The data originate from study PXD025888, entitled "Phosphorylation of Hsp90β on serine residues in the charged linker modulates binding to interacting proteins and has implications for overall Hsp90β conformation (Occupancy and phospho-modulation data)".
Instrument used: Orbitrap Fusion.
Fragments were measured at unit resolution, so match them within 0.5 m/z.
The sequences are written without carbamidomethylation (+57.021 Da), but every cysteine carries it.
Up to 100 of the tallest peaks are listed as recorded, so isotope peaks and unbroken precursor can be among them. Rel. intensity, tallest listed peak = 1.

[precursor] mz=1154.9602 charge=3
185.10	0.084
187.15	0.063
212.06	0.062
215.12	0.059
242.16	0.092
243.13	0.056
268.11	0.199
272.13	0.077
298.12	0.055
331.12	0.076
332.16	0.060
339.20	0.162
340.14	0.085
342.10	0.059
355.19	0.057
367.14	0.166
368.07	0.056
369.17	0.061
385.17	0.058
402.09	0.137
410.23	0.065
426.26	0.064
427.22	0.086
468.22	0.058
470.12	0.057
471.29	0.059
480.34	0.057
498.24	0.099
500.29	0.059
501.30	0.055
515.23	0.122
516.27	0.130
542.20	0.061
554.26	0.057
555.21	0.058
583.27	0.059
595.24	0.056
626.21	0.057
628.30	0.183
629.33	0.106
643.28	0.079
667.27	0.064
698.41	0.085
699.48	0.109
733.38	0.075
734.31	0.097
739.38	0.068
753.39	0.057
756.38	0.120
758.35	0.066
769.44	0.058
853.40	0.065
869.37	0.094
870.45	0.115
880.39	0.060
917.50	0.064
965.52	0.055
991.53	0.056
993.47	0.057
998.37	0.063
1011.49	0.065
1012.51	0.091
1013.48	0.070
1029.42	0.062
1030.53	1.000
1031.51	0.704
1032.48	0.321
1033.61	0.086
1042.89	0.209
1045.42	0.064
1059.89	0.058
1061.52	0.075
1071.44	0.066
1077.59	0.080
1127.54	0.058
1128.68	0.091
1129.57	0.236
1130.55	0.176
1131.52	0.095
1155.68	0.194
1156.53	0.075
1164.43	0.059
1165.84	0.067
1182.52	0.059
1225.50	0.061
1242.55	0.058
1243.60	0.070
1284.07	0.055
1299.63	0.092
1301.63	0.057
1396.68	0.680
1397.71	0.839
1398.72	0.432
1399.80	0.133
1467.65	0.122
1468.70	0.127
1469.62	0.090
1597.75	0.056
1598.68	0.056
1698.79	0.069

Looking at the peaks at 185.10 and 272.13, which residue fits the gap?
The spacing of 87.03 matches serine (S), whose residue mass is 87.03.

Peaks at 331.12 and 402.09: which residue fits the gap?
Between the peaks lies a gap of 70.97, matching alanine (A), for which the residue mass is 71.04.

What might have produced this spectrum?
- AMQALLQIQQGLQTLQTEAPGLVPSLGSFGISR[+10.0083]: 0.99

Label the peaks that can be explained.
185.10 -> y1, 272.13 -> y2, 331.12 -> b3, 367.14 -> y3-H2O or y7²⁺, 385.17 -> y3, 402.09 -> b4, 498.24 -> b5-NH3, 515.23 -> b5, 516.27 -> y10²⁺, 628.30 -> b6, 733.38 -> y7, 734.31 -> y15²⁺, 739.38 -> b7-NH3, 756.38 -> b7, 869.37 -> b8, 1012.51 -> y10-H2O, 1030.53 -> y10, 1031.51 -> y10 13C, 1129.57 -> y11, 1130.55 -> y11 13C, 1182.52 -> b11, 1299.63 -> y13, 1396.68 -> y14, 1467.65 -> y15, 1468.70 -> y15 13C

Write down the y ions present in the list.
y1, y2, y3, y7, y10, y11, y13, y14 and y15.

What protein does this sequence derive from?
Ubiquilin-4 (UBQLN4, Q9NRR5), residues 465 to 497.

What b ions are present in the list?
b3, b4, b5, b6, b7, b8 and b11.

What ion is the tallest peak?
m/z 1030.53 is labelled y10, which refers to the last 10 residues (PSLGSFGISR), charge 1+.